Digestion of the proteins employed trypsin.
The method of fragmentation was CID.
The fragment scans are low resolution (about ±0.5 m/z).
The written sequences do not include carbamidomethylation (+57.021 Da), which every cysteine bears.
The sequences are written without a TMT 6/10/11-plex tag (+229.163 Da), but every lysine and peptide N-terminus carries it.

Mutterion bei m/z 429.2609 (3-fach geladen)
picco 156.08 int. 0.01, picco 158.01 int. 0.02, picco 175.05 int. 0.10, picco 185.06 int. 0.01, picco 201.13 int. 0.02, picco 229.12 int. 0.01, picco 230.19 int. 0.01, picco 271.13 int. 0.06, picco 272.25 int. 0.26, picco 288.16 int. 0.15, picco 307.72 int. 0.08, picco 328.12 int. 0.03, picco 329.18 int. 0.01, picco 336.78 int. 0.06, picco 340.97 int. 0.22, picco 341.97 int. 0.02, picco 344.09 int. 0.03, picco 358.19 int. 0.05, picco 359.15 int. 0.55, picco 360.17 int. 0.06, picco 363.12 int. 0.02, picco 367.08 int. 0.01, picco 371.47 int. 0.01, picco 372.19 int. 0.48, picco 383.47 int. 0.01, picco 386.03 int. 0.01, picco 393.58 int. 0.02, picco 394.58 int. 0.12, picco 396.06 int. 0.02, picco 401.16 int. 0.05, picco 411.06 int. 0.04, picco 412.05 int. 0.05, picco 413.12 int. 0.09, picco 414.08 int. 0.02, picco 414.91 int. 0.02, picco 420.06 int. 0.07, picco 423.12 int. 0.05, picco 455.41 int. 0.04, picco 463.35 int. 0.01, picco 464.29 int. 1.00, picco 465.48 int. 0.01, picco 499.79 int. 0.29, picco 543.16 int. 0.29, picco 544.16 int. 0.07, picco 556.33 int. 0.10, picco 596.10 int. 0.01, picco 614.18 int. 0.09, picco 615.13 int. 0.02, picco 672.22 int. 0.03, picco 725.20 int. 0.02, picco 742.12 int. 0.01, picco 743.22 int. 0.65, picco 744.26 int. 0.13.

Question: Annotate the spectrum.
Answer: 464.29: b7++; 743.22: b5 or y7; 359.15: y3; 372.19: y7++ or b5++; 499.79: b8++; 543.16: y5 or b3; 272.25: y5++; 340.97: y3-H2O; 288.16: y2; 556.33: b9++; 175.05: y1; 614.18: b4; 413.12: y4-NH3; 336.78: y6++; 360.17: y3 isotope; 423.12: prec-H2O+++; 412.05: y4-H2O; 672.22: y6; 615.13: b4 isotope

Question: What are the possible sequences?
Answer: ALEAELAALR [confident, 99%]

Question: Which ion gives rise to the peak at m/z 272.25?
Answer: Identity of m/z 272.25: y5++ - the last 5 residues (LAALR), charge 2+.

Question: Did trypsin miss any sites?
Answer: No missed sites.

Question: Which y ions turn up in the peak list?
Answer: y1, y2, y3, y5 and y6.

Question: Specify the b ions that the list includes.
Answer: b4, b7, b8 and b9.